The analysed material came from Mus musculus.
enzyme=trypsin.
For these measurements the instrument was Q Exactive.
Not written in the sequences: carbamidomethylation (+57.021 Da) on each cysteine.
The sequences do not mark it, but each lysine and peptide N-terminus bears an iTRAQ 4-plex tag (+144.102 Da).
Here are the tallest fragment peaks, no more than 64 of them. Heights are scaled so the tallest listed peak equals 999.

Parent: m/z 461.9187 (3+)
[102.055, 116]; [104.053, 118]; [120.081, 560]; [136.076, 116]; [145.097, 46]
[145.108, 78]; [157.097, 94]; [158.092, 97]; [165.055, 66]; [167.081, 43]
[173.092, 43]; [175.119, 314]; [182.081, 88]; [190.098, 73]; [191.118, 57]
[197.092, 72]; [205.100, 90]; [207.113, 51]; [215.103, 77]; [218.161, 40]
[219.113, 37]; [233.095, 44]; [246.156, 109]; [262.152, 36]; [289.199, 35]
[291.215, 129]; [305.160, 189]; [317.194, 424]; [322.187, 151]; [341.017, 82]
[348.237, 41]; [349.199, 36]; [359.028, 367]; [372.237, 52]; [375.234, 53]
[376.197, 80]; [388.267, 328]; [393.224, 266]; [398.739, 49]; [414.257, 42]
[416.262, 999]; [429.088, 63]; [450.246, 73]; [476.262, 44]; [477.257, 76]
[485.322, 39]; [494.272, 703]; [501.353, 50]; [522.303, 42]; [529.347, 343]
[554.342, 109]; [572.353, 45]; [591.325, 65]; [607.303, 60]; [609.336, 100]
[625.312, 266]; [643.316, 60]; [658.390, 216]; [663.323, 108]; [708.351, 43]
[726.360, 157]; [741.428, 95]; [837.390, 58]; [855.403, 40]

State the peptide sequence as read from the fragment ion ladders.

For the precursor at m/z 461.9187 in charge state 3+, the neutral mass is 1382.734 Da.

The y series is read from the C-terminus and starts from water plus a proton (19.018):
y1 175.119: +156.101 = R
y2 322.187: +147.068 = F
y3 393.224: +71.037 = A
y4 494.272: +101.048 = T
y5 625.312: +131.040 = M
y6 726.360: +101.048 = T
y7 855.403: +129.043 = E
Remaining mass between the last y ion and MH+: 528.34 = a gap, left open

Reading the b ions from the N-terminus, with a proton (1.007) as the start:
b1 246.156: +245.149 = T with the terminal +144.10
b2 317.194: +71.038 = A
b3 416.262: +99.068 = V
b4 529.347: +113.085 = L/I
b5 658.390: +129.043 = E

So the match is TAVLETMTAFR, and its mass works out to 1382.735 Da. Caveat: nothing in these steps tells L from I.

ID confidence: confident
Assignments:
102.06  imm(E)
104.05  imm(M)
120.08  imm(F)
145.10  int TA-CO
145.11  tag ion
158.09  y(1)-NH3
173.09  int TA
175.12  y(1)
191.12  int AF-CO
205.10  int TM-CO
218.16  a(1)
219.11  int AF
233.10  int TM
246.16  b(1)
289.20  a(2)
305.16  y(2)-NH3
317.19  b(2)
322.19  y(2)
376.20  y(3)-NH3
388.27  a(3)
393.22  y(3)
416.26  b(3)
476.26  y(4)-H2O
494.27  y(4)
501.35  a(4)
529.35  b(4)
607.30  y(5)-H2O
625.31  y(5)
658.39  b(5)
708.35  y(6)-H2O
726.36  y(6)
741.43  b(6)-H2O
837.39  y(7)-H2O
855.40  y(7)